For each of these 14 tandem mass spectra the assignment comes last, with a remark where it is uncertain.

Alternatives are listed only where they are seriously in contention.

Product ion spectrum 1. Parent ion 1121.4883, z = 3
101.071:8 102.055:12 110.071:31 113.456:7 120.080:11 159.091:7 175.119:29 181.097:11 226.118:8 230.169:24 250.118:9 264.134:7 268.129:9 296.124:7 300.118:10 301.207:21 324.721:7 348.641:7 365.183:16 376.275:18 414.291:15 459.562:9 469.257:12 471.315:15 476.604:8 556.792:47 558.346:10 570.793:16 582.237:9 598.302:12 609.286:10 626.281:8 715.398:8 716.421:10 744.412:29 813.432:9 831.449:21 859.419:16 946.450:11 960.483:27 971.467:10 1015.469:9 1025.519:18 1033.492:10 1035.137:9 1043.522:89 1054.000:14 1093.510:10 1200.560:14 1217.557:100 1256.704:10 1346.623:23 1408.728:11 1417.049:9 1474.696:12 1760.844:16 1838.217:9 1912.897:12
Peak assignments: {"175.12": "y1 +R", "469.26": "y3 +FF", "598.30": "y4 +E", "859.42": "y7 +GGF", "946.45": "y8 +S", "1033.49": "y9 +S", "1217.56": "y11 +PS", "609.29": "y11^2", "1346.62": "y12 +E", "1474.70": "y13 +Q", "301.21": "b1 +[TMT6plex]-A", "414.29": "b2 +I", "471.32": "b3 +G", "558.35": "b4 +S", "744.41": "b6 +GE", "831.45": "b7 +S", "960.48": "b8 +E", "1015.47": "y9-H2O", "1200.56": "y11-NH3", "813.43": "b7-H2O", "1043.52": "b9-H3PO4", "716.42": "a6", "101.07": "immonium Q", "102.06": "immonium E", "120.08": "immonium F", "230.17": "tag ion"}
Top candidate: [TMT6plex]-AIGSGESET[Phospho]PPST[Phospho]PTSQEPSSSGGFEFFR (tentative); alternatively [TMT6plex]-AIGSGESET[Phospho]PPSTPTS[Phospho]QEPSSSGGFEFFR (doubtful); alternatively [TMT6plex]-AIGSGESET[Phospho]PPS[Phospho]TPTSQEPSSSGGFEFFR (doubtful); alternatively [TMT6plex]-AIGSGESET[Phospho]PPSTPT[Phospho]SQEPSSSGGFEFFR (doubtful)

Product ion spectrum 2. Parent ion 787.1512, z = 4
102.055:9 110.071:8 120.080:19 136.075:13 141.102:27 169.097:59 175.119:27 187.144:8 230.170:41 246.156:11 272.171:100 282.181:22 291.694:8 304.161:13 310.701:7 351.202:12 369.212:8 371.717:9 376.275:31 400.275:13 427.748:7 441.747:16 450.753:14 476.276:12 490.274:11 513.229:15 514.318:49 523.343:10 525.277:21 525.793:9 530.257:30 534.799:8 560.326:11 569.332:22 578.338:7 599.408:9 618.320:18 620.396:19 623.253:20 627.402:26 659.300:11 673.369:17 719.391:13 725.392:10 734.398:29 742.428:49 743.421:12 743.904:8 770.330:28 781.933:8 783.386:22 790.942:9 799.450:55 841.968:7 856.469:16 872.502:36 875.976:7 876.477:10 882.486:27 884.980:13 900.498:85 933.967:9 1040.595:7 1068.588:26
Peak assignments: {"175.12": "y1 +R", "272.17": "y2 +P", "623.25": "y5 +PSS[Phospho]", "618.32": "y9^2", "400.28": "b2 +[TMT6plex]-GL", "514.32": "b3 +N", "627.40": "b4 +L", "742.43": "b5 +D", "799.45": "b6 +G", "900.50": "b7 +T", "1068.59": "b9 +PA", "525.28": "y5-H3PO4", "1040.60": "y8-H3PO4", "569.33": "y9-H3PO4^2", "783.39": "y13-H3PO4^2", "933.97": "y16-H3PO4^2", "882.49": "b7-H2O", "599.41": "a4", "872.50": "a7", "141.10": "internal PA-CO", "169.10": "internal PA", "282.18": "internal PAL", "369.21": "internal PALS", "120.08": "immonium F", "230.17": "tag ion"}
Top candidate: [TMT6plex]-GLNLDGTPALSTLGGFS[Phospho]PASK[TMT6plex]PSS[Phospho]PR (fairly confident); alternatively [TMT6plex]-GLNLDGTPALSTLGGFS[Phospho]PASK[TMT6plex]PS[Phospho]SPR (doubtful)
Mods: a TMT 6/10/11-plex tag on the N-terminus, phosphorylation on S17, a TMT 6/10/11-plex tag on K21 and phosphorylation on S24; Formula: C126[13C]8H221N33[15N]2O47P2; Bonds covered: 11 of 25

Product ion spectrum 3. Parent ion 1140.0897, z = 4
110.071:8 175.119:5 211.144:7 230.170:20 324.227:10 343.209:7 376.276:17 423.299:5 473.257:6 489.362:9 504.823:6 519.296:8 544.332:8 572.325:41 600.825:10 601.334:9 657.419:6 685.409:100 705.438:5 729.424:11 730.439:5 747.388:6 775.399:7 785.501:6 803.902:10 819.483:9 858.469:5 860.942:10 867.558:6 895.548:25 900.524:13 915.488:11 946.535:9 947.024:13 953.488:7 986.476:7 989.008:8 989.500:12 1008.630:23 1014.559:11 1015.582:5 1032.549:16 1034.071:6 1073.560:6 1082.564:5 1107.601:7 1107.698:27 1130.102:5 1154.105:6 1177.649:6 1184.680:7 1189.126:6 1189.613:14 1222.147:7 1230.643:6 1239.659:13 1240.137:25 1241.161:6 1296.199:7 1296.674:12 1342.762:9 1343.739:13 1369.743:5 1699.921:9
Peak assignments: {"376.28": "y1 +K[TMT6plex]", "489.36": "y2 +L", "705.44": "y4 +SE", "819.48": "y5 +N", "1177.65": "y8 +TQE", "946.54": "y12^2", "1032.55": "y14^2 +GD", "1189.13": "y17^2 +TPD", "1296.20": "y19^2 +LT", "473.26": "b2 +[TMT6plex]-EN", "572.33": "b3 +V", "685.41": "b4 +I", "895.55": "b6 +PL", "1008.63": "b7 +L", "1107.70": "b8 +V", "1230.64": "y18-H2O^2", "544.33": "a3", "657.42": "a4", "867.56": "a6", "211.14": "internal IP", "324.23": "internal IPL", "423.30": "internal VIPL", "230.17": "tag ion"}
Top candidate: [TMT6plex]-ENVIPLLVTS[Phospho]NSDQFLTTPDGDEK[TMT6plex]DITQENSELK[TMT6plex] (doubtful); alternatively [TMT6plex]-ENVIPLLVTSNS[Phospho]DQFLTTPDGDEK[TMT6plex]DITQENSELK[TMT6plex] (doubtful); alternatively [TMT6plex]-ENVIPLLVTSNSDQFLTT[Phospho]PDGDEK[TMT6plex]DITQENSELK[TMT6plex] (doubtful); alternatively [TMT6plex]-ENVIPLLVTSNSDQFLT[Phospho]TPDGDEK[TMT6plex]DITQENSELK[TMT6plex] (doubtful)

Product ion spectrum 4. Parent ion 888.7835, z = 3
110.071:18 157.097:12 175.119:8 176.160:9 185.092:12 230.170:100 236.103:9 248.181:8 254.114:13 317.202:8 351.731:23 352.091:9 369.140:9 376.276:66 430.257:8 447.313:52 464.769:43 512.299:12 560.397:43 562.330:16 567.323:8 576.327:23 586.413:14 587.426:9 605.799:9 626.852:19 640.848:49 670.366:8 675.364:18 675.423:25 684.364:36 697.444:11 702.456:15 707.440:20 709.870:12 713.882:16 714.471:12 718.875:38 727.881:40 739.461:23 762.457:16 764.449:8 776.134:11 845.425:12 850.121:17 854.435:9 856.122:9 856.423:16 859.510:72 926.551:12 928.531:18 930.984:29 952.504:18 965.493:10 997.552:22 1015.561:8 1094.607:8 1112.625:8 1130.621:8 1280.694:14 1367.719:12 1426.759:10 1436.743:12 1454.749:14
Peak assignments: {"376.28": "y1 +K[TMT6plex]", "447.31": "y2 +A", "560.40": "y3 +L", "675.42": "y4 +D", "762.46": "y5 +S", "859.51": "y6 +P", "430.26": "y6^2", "605.80": "y9^2 +PSS[Phospho]", "587.43": "b1 +[TMT6plex]-K[TMT6plex]", "702.46": "b2 +D", "351.73": "b2^2", "512.30": "b5^2 +SFS", "576.33": "b6^2 +Q", "1280.69": "b7 +E", "640.85": "b7^2", "1367.72": "b8 +S", "684.36": "b8^2", "1454.75": "b9 +S", "727.88": "b9^2", "928.53": "y7-H3PO4", "464.77": "y7-H3PO4^2", "1015.56": "y8-H3PO4", "1112.63": "y9-H3PO4", "567.32": "b6-H2O^2", "675.36": "b8-H2O^2", "1436.74": "b9-H2O", "718.88": "b9-H2O^2", "854.44": "b12-H3PO4^2", "1426.76": "a9", "856.12": "prec-H3PO4^3", "157.10": "internal SP-CO", "185.09": "internal SP", "352.09": "internal PSS[Phospho]", "230.17": "tag ion"}
Top candidate: [TMT6plex]-K[TMT6plex]DSFSQESSPSS[Phospho]PSDLAK[TMT6plex] (fairly confident)
Mods: a TMT 6/10/11-plex tag on the N-terminus, a TMT 6/10/11-plex tag on K1, phosphorylation on S12 and a TMT 6/10/11-plex tag on K18; Formula: C103[13C]12H186N24[15N]3O42P; Bonds covered: 13 of 17

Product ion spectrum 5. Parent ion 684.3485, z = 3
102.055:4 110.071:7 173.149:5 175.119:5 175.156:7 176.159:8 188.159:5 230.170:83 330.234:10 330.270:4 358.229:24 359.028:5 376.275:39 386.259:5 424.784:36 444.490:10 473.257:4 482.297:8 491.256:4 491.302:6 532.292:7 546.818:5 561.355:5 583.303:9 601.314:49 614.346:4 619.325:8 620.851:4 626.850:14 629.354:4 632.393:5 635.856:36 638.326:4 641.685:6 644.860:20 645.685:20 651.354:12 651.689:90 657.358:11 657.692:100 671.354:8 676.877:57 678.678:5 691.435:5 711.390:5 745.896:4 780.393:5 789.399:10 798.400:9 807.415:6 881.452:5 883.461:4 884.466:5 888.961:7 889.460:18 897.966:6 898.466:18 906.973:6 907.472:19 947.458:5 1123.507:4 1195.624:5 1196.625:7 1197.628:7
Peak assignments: {"376.28": "y1 +K[TMT6plex]", "491.30": "y2 +D", "424.78": "y3^2 +K[TMT6plex]", "482.30": "y4^2 +D", "546.82": "y5^2 +E", "676.88": "y7^2 +PY", "358.23": "b1 +[TMT6plex]-Q", "532.29": "b3 +SS", "711.39": "y8-H3PO4^2", "601.31": "b4-H3PO4", "789.40": "b10-H3PO4^2", "330.23": "a1", "651.69": "prec-H3PO4^3", "678.68": "prec-NH3^3", "102.06": "immonium E", "230.17": "tag ion"}
Top candidate: [TMT6plex]-QSSS[Phospho]PYEDK[TMT6plex]DK[TMT6plex] (confident)
Mods: a TMT 6/10/11-plex tag on the N-terminus, phosphorylation on S4, a TMT 6/10/11-plex tag on K9 and a TMT 6/10/11-plex tag on K11; Formula: C77[13C]12H143N17[15N]3O32P; Bonds covered: 8 of 10

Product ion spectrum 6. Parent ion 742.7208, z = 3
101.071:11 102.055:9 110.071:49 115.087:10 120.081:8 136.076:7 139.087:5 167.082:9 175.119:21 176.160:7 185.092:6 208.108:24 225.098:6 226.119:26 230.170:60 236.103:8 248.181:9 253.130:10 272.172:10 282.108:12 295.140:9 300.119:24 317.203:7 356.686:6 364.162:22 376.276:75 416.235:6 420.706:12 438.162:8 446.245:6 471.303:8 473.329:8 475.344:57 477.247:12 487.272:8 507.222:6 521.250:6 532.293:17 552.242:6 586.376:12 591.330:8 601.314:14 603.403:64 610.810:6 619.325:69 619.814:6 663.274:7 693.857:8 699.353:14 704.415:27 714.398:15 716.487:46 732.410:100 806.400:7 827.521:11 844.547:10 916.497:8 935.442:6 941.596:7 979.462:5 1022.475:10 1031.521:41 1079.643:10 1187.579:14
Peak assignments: {"376.28": "y1 +K[TMT6plex]", "475.34": "y2 +V", "603.40": "y3 +Q", "716.49": "y4 +L", "844.55": "y5 +Q", "941.60": "y6 +P", "471.30": "y6^2", "699.35": "y10^2", "317.20": "b1 +[TMT6plex]-S", "532.29": "b3 +SQ", "619.33": "b4 +S", "732.41": "b5 +L", "916.50": "b7 +PS", "1031.52": "b8 +D", "586.38": "y3-NH3", "827.52": "y5-NH3", "601.31": "b4-H2O", "714.40": "b5-H2O", "1187.58": "b10-H3PO4", "591.33": "a4", "704.42": "a5", "167.08": "internal PS-H2O", "185.09": "internal PS", "226.12": "internal PQ", "282.11": "internal PSD-H2O", "300.12": "internal PSD", "101.07": "immonium Q", "230.17": "tag ion"}
Top candidate: [TMT6plex]-SSQSLPSDSS[Phospho]PQLQVK[TMT6plex] (leaning); alternatively [TMT6plex]-SSQSLPSDS[Phospho]SPQLQVK[TMT6plex] (doubtful)

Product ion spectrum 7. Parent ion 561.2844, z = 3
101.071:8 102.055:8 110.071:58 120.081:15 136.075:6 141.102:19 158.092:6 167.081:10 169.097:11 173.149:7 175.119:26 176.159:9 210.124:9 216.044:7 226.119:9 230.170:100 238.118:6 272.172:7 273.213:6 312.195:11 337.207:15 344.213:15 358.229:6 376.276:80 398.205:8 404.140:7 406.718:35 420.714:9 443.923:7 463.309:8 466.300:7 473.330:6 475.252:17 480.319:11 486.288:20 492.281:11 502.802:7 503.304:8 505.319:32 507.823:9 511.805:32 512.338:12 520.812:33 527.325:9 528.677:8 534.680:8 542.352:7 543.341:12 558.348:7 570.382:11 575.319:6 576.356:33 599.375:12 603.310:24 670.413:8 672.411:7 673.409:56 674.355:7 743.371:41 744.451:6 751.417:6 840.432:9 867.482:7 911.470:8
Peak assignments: {"376.28": "y1 +K[TMT6plex]", "505.32": "y2 +E", "576.36": "y3 +A", "673.41": "y4 +P", "337.21": "y4^2", "744.45": "y5 +A", "344.21": "b1 +[TMT6plex]-N", "475.25": "b2 +M", "603.31": "b3 +Q", "674.36": "b4 +A", "558.35": "y3-H2O", "743.37": "b5-H3PO4", "840.43": "b6-H3PO4", "911.47": "b7-H3PO4", "575.32": "a3", "101.07": "immonium Q", "102.06": "immonium E", "230.17": "tag ion"}
Top candidate: [TMT6plex]-NMQAS[Phospho]PAPAEK[TMT6plex] (confident)
Mods: a TMT 6/10/11-plex tag on the N-terminus, phosphorylation on S5 and a TMT 6/10/11-plex tag on K11; Formula: C63[13C]8H119N16[15N]2O24PS; Bonds covered: 9 of 10

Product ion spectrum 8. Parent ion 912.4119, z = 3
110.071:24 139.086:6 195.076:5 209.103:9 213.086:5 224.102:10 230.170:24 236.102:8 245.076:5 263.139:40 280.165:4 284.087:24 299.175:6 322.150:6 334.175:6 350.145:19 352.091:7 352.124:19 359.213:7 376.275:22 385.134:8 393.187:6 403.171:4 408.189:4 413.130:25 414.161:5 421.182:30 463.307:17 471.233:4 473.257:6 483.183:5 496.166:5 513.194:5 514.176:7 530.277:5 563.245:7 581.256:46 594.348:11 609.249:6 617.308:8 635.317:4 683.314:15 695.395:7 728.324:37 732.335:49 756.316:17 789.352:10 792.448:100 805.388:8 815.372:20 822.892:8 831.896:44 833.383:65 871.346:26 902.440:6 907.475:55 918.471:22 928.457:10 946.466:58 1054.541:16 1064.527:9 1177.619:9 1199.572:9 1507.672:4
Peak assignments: {"263.14": "y2 +PF", "334.18": "y3 +A", "471.23": "y4 +H", "683.31": "y6 +PD", "359.21": "b1 +[TMT6plex]-E", "473.26": "b2 +N", "530.28": "b3 +G", "617.31": "b4 +S", "732.34": "b5 +D", "833.38": "b6 +T", "946.47": "b7 +L", "1507.67": "y15-H3PO4", "815.37": "b6-H2O", "928.46": "b7-H2O", "1199.57": "b10-H3PO4", "805.39": "a6", "918.47": "a7", "350.15": "internal PDH", "352.09": "internal PSS[Phospho]", "414.16": "internal PGSGD", "421.18": "internal PDHA", "110.07": "immonium H", "230.17": "tag ion"}
Top candidate: [TMT6plex]-ENGSDTLPSS[Phospho]PGSGDQTLPDHAPF (tentative); alternatively [TMT6plex]-ENGSDTLPSSPGSGDQT[Phospho]LPDHAPF (doubtful); alternatively [TMT6plex]-ENGSDTLPSSPGS[Phospho]GDQTLPDHAPF (doubtful); alternatively [TMT6plex]-ENGSDTLPS[Phospho]SPGSGDQTLPDHAPF (doubtful)

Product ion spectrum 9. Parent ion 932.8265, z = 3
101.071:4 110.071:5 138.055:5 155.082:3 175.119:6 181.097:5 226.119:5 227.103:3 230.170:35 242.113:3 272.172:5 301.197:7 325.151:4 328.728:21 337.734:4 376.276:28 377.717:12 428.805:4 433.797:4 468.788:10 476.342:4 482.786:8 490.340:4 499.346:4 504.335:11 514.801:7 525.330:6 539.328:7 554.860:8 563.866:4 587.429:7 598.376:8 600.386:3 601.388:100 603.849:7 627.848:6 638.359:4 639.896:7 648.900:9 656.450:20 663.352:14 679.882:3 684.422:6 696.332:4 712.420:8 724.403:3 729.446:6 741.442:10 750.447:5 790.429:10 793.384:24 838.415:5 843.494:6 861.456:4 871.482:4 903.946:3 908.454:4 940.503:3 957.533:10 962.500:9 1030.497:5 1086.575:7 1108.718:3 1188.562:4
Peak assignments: {"376.28": "y1 +K[TMT6plex]", "504.34": "y2 +Q", "601.39": "y3 +P", "301.20": "y3^2", "729.45": "y4 +Q", "843.49": "y5 +N", "957.53": "y6 +N", "1086.58": "y7 +E", "587.43": "b1 +[TMT6plex]-K[TMT6plex]", "377.72": "b2^2 +S[Phospho]", "482.79": "b4^2 +PL", "539.33": "b5^2 +I", "603.85": "b6^2 +E", "790.43": "b10^2", "712.42": "y4-NH3", "940.50": "y6-NH3", "656.45": "b2-H3PO4", "328.73": "b2-H3PO4^2", "433.80": "b4-H3PO4^2", "490.34": "b5-H3PO4^2", "1108.72": "b6-H3PO4", "554.86": "b6-H3PO4^2", "598.38": "b7-H3PO4^2", "638.36": "b7-H2O^2", "648.90": "b8-H3PO4^2", "684.42": "b9-H3PO4^2", "724.40": "b9-H2O^2", "741.44": "b10-H3PO4^2", "871.48": "b12-H3PO4^2", "226.12": "internal QP", "101.07": "immonium Q", "230.17": "tag ion"}
Top candidate: [TMT6plex]-K[TMT6plex]S[Phospho]PLIESTANMENNQPQK[TMT6plex] (confident)
Mods: a TMT 6/10/11-plex tag on the N-terminus, a TMT 6/10/11-plex tag on K1, phosphorylation on S2 and a TMT 6/10/11-plex tag on K18; Formula: C108[13C]12H202N28[15N]3O40PS; Bonds covered: 13 of 17

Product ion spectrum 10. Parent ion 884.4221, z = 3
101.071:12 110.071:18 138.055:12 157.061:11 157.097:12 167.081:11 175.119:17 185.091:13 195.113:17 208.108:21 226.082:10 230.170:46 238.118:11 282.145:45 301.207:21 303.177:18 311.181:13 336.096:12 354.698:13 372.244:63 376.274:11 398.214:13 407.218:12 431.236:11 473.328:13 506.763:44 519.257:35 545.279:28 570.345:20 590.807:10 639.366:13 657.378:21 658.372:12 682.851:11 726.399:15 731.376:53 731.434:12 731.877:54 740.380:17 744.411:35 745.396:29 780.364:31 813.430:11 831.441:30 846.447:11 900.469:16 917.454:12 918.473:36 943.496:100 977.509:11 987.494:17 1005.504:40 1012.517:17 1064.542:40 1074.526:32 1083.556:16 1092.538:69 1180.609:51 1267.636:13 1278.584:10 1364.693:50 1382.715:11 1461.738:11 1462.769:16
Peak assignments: {"175.12": "y1 +R", "303.18": "y3 +GA", "431.24": "y4 +Q", "545.28": "y5 +N", "745.40": "y7 +SL", "846.45": "y8 +T", "943.50": "y9 +P", "1278.58": "y12 +PAS[Phospho]", "780.36": "y15^2 +PPS", "301.21": "b1 +[TMT6plex]-A", "372.24": "b2 +A", "570.35": "b4 +PT", "657.38": "b5 +S", "744.41": "b6 +S", "831.44": "b7 +S", "918.47": "b8 +S", "1005.50": "b9 +S", "1092.54": "b10 +S", "1012.52": "y10-H3PO4", "506.76": "y10-H3PO4^2", "1083.56": "y11-H3PO4", "1180.61": "y12-H3PO4", "590.81": "y12-H3PO4^2", "1267.64": "y13-H3PO4", "1364.69": "y14-H3PO4", "682.85": "y14-H3PO4^2", "1461.74": "y15-H3PO4", "731.38": "y15-H3PO4^2", "639.37": "b5-H2O", "726.40": "b6-H2O", "813.43": "b7-H2O", "900.47": "b8-H2O", "987.49": "b9-H2O", "1074.53": "b10-H2O", "977.51": "a9", "1064.54": "a10", "157.10": "internal SP-CO", "167.08": "internal SP-H2O", "185.09": "internal SP", "195.11": "internal PP", "282.15": "internal SPP", "336.10": "internal PAS[Phospho]", "101.07": "immonium Q", "230.17": "tag ion", "731.88": "y15-H3PO4^2 13C"}
Top candidate: [TMT6plex]-AAPTSSSSSSPPSPAS[Phospho]PTSLNQGAR (confident)
Mods: a TMT 6/10/11-plex tag on the N-terminus and phosphorylation on S16; Formula: C103[13C]4H177N31[15N]O44P; Bonds covered: 17 of 24

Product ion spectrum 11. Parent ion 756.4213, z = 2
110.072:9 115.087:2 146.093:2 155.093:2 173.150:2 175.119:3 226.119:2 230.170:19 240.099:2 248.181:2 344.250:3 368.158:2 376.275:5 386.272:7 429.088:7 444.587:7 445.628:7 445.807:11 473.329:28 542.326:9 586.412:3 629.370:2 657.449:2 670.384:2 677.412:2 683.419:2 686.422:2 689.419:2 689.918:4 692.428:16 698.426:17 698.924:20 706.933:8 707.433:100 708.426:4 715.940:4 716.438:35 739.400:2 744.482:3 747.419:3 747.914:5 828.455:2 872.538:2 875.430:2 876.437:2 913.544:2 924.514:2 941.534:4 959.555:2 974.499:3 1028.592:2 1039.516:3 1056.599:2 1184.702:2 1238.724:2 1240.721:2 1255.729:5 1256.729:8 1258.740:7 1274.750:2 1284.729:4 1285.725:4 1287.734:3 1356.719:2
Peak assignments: {"376.28": "y1 +K[TMT6plex]", "473.33": "y2 +P", "586.41": "y3 +L", "657.45": "y4 +A", "744.48": "y5 +S", "872.54": "y6 +Q", "386.27": "b1 +[TMT6plex]-R", "1039.52": "b7", "1028.59": "y8-H3PO4", "542.33": "b3-H3PO4", "670.38": "b4-H3PO4", "828.46": "b6-H3PO4", "941.53": "b7-H3PO4", "707.43": "prec-H3PO4^2", "747.42": "prec-H2O^2", "747.91": "prec-NH3^2", "230.17": "tag ion"}
Top candidate: [TMT6plex]-RS[Phospho]SQSALPK[TMT6plex] (tentative); alternatively [TMT6plex]-RSS[Phospho]QSALPK[TMT6plex] (tentative)

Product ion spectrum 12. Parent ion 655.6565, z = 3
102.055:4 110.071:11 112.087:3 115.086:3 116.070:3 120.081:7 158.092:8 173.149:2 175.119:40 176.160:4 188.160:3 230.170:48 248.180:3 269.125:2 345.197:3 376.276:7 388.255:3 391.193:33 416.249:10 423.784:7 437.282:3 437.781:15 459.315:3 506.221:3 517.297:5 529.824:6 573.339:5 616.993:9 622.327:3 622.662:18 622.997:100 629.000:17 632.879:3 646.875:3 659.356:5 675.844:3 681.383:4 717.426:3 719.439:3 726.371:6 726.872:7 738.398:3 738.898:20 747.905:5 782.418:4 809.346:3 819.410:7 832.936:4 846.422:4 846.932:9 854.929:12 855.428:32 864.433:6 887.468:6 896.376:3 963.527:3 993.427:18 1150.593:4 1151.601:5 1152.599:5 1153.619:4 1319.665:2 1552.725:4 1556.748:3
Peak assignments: {"175.12": "y1 +R", "391.19": "y3 +SE", "506.22": "y4 +D", "416.25": "b1 +[TMT6plex]-W", "517.30": "b2 +T", "437.78": "b3^2 +K[TMT6plex]", "529.82": "b5^2 +PS", "573.34": "b6^2 +S", "646.88": "b7^2 +F", "158.09": "y1-NH3", "809.35": "y7-H3PO4", "896.38": "y8-H3PO4", "993.43": "y9-H3PO4", "675.84": "y10-H3PO4^2", "726.37": "y11-H3PO4^2", "681.38": "b8-H3PO4^2", "1556.75": "b9-H2O", "738.90": "b9-H3PO4^2", "782.42": "b10-H3PO4^2", "846.93": "b11-H3PO4^2", "388.26": "a1", "623.00": "prec-H3PO4^3", "459.32": "internal TK[TMT6plex]", "102.06": "immonium E", "112.09": "immonium R-NH3", "120.08": "immonium F", "230.17": "tag ion", "726.87": "y11-H3PO4^2 13C"}
Top candidate: [TMT6plex]-WTK[TMT6plex]PSSFS[Phospho]DSER (confident)
Mods: a TMT 6/10/11-plex tag on the N-terminus, a TMT 6/10/11-plex tag on K3 and phosphorylation on S8; Formula: C78[13C]8H132N19[15N]2O29P; Bonds covered: 9 of 11

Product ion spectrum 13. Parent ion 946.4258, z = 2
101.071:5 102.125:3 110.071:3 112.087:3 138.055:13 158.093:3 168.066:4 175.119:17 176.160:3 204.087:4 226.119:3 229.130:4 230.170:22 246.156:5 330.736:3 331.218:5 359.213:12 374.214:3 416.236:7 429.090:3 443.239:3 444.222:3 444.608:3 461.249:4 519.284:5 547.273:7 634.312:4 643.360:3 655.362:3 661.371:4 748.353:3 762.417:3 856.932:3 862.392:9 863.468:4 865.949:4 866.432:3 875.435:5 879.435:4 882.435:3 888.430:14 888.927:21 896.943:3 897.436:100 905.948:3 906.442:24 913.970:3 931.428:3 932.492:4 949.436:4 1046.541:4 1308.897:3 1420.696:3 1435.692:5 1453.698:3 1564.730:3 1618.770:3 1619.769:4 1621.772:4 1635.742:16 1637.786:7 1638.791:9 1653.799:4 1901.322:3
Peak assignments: {"175.12": "y1 +R", "246.16": "y2 +A", "374.21": "y3 +Q", "461.25": "y4 +S", "661.37": "y6 +SI", "762.42": "y7 +T", "863.47": "y8 +T", "359.21": "b1 +[TMT6plex]-E", "416.24": "b2 +G", "547.27": "b3 +M", "634.31": "b4 +S", "748.35": "b5 +N", "862.39": "b6 +N", "158.09": "y1-NH3", "229.13": "y2-NH3", "443.24": "y4-H2O", "444.22": "y4-NH3", "643.36": "y6-H2O", "932.49": "y9-H3PO4", "1046.54": "y10-H3PO4", "931.43": "b7-H3PO4", "1619.77": "b14-H3PO4", "331.22": "a1", "519.28": "a3", "897.44": "prec-H3PO4^2", "101.07": "immonium Q", "112.09": "immonium R-NH3", "230.17": "tag ion"}
Top candidate: [TMT6plex]-EGMSNNS[Phospho]TTSISQAR (leaning); alternatively [TMT6plex]-EGMSNNST[Phospho]TSISQAR (doubtful)

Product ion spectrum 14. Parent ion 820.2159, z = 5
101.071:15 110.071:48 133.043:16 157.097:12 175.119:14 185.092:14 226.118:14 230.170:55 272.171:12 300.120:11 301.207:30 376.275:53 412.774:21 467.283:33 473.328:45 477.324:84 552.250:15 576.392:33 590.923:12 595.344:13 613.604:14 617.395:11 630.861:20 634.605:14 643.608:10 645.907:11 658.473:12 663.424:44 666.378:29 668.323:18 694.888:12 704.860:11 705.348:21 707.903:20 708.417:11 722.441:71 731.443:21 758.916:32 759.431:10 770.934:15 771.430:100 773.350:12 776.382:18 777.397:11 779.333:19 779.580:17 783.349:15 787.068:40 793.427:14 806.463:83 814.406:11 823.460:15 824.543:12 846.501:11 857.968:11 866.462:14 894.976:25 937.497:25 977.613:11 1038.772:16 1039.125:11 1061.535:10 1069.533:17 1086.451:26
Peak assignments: {"376.28": "y1 +K[TMT6plex]", "477.32": "y2 +T", "576.39": "y3 +V", "663.42": "y4 +S", "823.46": "y5 +C[Carbamidomethyl]", "937.50": "y6 +N", "595.34": "b7^2", "630.86": "b8^2 +A", "666.38": "b9^2 +A", "694.89": "b10^2 +G", "758.92": "b11^2 +Q", "866.46": "b13^2 +SQ", "894.98": "b14^2 +G", "824.54": "b4-H3PO4", "412.77": "b4-H3PO4^2", "617.40": "b9-H3PO4^2", "645.91": "b10-H3PO4^2", "793.43": "b12-H2O^2", "300.12": "internal PSD", "101.07": "immonium Q", "133.04": "immonium C(cam)", "230.17": "tag ion"}
Top candidate: [TMT6plex]-K[TMT6plex]APS[Phospho]PVAAAGQSQGPGPSSSTTVSPSDTANC[Carbamidomethyl]SVTK[TMT6plex] (fairly confident)
Mods: a TMT 6/10/11-plex tag on the N-terminus, a TMT 6/10/11-plex tag on K1, phosphorylation on S4, carbamidomethylation on C31 and a TMT 6/10/11-plex tag on K35; Formula: C160[13C]12H286N44[15N]3O63PS; Bonds covered: 13 of 34

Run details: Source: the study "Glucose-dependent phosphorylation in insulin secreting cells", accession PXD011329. The analysed material came from Rattus norvegicus. The protein sample was treated with trypsin for digestion. For these measurements the instrument was LTQ Orbitrap Elite.